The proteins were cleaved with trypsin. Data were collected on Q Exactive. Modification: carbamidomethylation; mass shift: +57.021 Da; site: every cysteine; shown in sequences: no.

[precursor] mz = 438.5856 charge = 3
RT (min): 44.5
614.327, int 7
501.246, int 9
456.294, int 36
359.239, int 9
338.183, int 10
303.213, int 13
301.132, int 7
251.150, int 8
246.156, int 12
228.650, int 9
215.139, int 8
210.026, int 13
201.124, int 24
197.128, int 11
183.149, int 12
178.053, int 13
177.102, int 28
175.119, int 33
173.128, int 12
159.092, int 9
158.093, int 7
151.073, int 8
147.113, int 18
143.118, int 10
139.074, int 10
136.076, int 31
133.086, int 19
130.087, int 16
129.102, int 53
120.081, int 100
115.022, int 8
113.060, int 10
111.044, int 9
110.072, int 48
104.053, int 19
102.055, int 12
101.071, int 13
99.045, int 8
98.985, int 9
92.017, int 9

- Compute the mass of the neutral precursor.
  1312.735 Da, obtained as 3 × (m/z − 1.00728).

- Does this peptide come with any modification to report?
  None.

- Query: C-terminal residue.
  The residue is arginine (R).

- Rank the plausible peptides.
  1. SIHYLMLPIAR (0.99)

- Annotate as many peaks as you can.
  175.12 = y(1); 246.16 = y(2); 359.24 = y(3); 456.29 = y(4); 228.65 = y(4)²⁺; 201.12 = b(2); 338.18 = b(3); 501.25 = b(4); 614.33 = b(5); 158.09 = y(1)-NH3; 173.13 = a(2); 104.05 = imm. M; 110.07 = imm. H; 136.08 = imm. Y

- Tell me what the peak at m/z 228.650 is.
  The signal at m/z 228.650 corresponds to y(4)²⁺, namely the last 4 residues (PIAR), charge 2+.